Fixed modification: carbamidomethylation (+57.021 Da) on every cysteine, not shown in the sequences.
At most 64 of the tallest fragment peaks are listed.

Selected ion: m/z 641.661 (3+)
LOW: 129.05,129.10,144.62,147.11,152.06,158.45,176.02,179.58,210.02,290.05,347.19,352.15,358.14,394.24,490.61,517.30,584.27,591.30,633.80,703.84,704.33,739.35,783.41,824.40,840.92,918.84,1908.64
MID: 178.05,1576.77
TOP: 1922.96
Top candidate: M(ox)LD(-h2o)PNLLRNEPDAVAEK, 0.35; anything else, 0.65
Precursor neutral mass: 1921.961 Da
Peak assignments: 147.11 = y1 +K, 347.19 = y3 +AE, 517.30 = y5 +AV, 783.41 = y14²⁺, 358.14 = b3 +M(ox)LD(-h2o), 703.84 = b12²⁺, 739.35 = b13²⁺ +A, 1576.77 = b14 +V, 824.40 = b15²⁺ +A, 129.10 = y1-H2O, 1922.96 = parent

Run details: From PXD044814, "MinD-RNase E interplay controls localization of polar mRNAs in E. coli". The biological material was derived from Escherichia coli. Cleaved with trypsin. Measured on Q Exactive Plus. Fragments with a clear isotope pattern were recalculated as singly charged ions.